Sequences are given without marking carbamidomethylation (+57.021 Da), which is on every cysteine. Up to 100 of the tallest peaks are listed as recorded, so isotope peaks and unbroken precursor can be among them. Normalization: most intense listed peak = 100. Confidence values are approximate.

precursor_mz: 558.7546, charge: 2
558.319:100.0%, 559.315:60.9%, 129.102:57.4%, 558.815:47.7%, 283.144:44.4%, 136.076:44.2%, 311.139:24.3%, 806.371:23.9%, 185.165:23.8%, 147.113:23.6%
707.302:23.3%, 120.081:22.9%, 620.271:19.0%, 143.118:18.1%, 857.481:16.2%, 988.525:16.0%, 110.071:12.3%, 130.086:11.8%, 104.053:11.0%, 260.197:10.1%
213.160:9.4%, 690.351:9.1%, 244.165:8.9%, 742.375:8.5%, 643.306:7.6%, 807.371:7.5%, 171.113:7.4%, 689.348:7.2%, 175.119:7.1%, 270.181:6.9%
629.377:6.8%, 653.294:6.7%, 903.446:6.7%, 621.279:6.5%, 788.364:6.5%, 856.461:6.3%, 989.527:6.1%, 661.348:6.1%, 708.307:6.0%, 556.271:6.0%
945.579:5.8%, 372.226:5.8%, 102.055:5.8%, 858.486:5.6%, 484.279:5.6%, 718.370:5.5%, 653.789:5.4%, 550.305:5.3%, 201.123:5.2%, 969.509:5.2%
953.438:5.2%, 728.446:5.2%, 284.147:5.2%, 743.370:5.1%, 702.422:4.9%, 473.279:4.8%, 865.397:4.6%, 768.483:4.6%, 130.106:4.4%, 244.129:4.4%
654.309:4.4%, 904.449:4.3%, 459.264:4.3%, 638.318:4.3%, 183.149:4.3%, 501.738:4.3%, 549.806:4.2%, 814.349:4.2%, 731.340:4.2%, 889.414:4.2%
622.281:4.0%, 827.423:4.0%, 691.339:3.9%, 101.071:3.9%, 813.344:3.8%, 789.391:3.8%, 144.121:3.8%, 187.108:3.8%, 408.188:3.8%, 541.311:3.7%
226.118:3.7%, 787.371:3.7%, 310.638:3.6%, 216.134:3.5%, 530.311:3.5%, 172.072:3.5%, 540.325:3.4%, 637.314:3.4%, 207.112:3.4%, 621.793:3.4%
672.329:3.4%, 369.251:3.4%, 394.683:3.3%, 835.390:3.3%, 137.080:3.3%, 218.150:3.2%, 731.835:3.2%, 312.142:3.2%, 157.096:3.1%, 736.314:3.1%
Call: YFVSPDM[+15.9949]NK, probability 0.99
Calculated mass: 1115.4957 Da
Mass error: -1.0 ppm
Backbone bonds with an ion: 6 of 8
Fragment ions:
- 129.102: y(1)-H2O
- 283.144: a(2)
- 136.076: immonium Y
- 311.139: b(2)
- 806.371: y(7)
- 147.113: y(1)
- 707.302: y(6)
- 120.081: immonium F
- 620.271: y(5)
- 130.086: y(1)-NH3
- 104.053: immonium M
- 742.375: y(7)-CH4SO
- 643.306: y(6)-CH4SO
- 807.371: y(7) M+1
- 621.279: y(5) M+1
- 788.364: y(7)-H2O
- 708.307: y(6) M+1
- 556.271: y(5)-CH4SO
- 953.438: y(8)
- 284.147: a(2) M+1
- 130.106: y(1)-H2O M+1
- 244.129: y(2)-NH3
- 622.281: y(5) M+2
- 408.188: y(3)
- 310.638: y(5)(2+)
- 394.683: y(7)-H2O(2+)
- 137.080: immonium Y M+1
- 312.142: b(2) M+1

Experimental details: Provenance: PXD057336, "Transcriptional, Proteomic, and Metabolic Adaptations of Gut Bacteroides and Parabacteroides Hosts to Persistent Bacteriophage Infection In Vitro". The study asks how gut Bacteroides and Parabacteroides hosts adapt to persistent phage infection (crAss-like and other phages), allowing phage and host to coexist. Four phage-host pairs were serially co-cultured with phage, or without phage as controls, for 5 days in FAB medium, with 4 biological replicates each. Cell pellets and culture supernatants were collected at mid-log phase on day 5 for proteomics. Protein cleavage by trypsin. MS instrument: Orbitrap Exploris 480 | fragmentation: HCD.